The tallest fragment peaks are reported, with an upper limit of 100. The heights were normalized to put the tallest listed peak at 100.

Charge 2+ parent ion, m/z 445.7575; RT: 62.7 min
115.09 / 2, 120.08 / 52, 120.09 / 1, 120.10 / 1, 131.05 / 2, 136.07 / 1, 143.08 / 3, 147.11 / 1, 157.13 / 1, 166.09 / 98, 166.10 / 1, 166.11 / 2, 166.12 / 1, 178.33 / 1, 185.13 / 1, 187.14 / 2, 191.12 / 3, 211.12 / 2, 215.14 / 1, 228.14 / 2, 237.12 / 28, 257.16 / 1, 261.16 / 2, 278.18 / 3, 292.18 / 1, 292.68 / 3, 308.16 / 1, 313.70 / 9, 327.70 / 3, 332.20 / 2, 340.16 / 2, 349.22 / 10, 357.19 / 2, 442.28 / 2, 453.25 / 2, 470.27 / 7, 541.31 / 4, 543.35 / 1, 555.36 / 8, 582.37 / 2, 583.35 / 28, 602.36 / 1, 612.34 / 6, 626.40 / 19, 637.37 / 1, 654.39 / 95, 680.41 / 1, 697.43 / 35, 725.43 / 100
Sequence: ARELLAAF (confident)
Modifications: none
Chemical formula: C41H67N11O11
Calculated monoisotopic mass: 889.5022 Da
Precursor mass error: -1.9 ppm
Specificity: one end was not made by the enzyme
Labelled peaks: 166.09 = y1; 237.12 = y2; 308.16 = y3; 228.14 = b2; 357.19 = b3; 470.27 = b4; 583.35 = b5; 292.18 = b5++; 654.39 = b6; 327.70 = b6++; 725.43 = b7; 211.12 = b2-NH3; 340.16 = b3-NH3; 453.25 = b4-NH3; 637.37 = b6-NH3; 442.28 = a4; 555.36 = a5; 626.40 = a6; 697.43 = a7; 115.09 = AA-CO internal; 143.08 = AA internal; 157.13 = LA-CO internal; 185.13 = LA internal; 120.08 = imm F

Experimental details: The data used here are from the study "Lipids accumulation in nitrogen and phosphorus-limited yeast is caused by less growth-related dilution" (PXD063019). The study covers Yarrowia lipolytica and Rhodotorula toruloides. Conditions of this sample: strain: IFO0880; material: cells; method: label-free data-dependent acquisition, Orbitrap Fusion Lumos. Proteins were cut into peptides with trypsin. Precursors were fragmented using HCD.